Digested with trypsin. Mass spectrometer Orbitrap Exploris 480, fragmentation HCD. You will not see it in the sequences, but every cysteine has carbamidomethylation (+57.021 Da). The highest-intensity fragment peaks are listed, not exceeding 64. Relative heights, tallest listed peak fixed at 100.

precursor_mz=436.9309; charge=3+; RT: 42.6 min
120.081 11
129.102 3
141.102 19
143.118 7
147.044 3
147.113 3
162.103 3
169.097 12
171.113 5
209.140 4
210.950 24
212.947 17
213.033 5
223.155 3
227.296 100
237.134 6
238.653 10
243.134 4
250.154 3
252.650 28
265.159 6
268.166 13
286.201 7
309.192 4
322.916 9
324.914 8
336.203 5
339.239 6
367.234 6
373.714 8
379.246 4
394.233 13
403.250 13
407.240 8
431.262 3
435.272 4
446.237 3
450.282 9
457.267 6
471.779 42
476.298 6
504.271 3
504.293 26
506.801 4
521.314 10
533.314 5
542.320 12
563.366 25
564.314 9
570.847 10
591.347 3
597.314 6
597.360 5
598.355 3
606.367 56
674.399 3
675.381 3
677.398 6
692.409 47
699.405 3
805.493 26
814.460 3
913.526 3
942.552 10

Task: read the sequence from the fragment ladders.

A precursor at m/z 436.9309 with charge 3+ means a neutral mass of 1307.771 Da.

y ions in order from the C-terminus, measured from water plus a proton (19.018):
y1 147.113: +128.095 = K
y3 450.282: +303.169 = tentatively F + R, order unknown
y4 563.366: +113.084 = L/I
y5 692.409: +129.043 = E
y6 805.493: +113.084 = L/I
y7 942.552: +137.059 = H
MH+ minus the last y ion: 366.23 = residues not identified by this step

b series read N-terminus first; origin at a proton (1.007):
b2 169.097: +168.090 = tentatively A + P, order unknown
b3 268.166: +99.069 = V
b4 367.234: +99.068 = V
b5 504.293: +137.059 = H

What the steps support is [gap 168.090]VVHLEL[gap 303.169]K; they leave the rest open. L = Leu or Ile.

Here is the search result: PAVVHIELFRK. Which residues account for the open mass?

168.090 Da is PA, whose residues add up to 168.090.
303.169 Da is FR, whose residues add up to 303.170.
Total: 1307.771 Da calculated, 1307.771 Da from the precursor.

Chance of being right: 99%
Assigned peaks: y1 +K at 147.11 | y3 +FR at 450.28 | y4 +L at 563.37 | y5 +E at 692.41 | y6 +I at 805.49 | y6^2+ at 403.25 | y7 +H at 942.55 | y7^2+ at 471.78 | y8^2+ +V at 521.31 | y9^2+ +V at 570.85 | y10^2+ +A at 606.37 | b2 +PA at 169.10 | b3 +V at 268.17 | b4 +V at 367.23 | b5 +H at 504.29 | b5^2+ at 252.65 | b6^2+ +I at 309.19 | b7^2+ +E at 373.71 | y1-18 at 129.10 | y5-18 at 674.40 | y5-17 at 675.38 | y10-18^2+ at 597.36 | b3-18 at 250.15 | a2 at 141.10 | a4 at 339.24 | a5 at 476.30 | internal AV-28 at 143.12 | internal AV at 171.11 | internal VH-28 at 209.14 | internal VH at 237.13 | internal IE at 243.13 | internal VVH at 336.20 | internal AVVH at 407.24 | F immonium at 120.08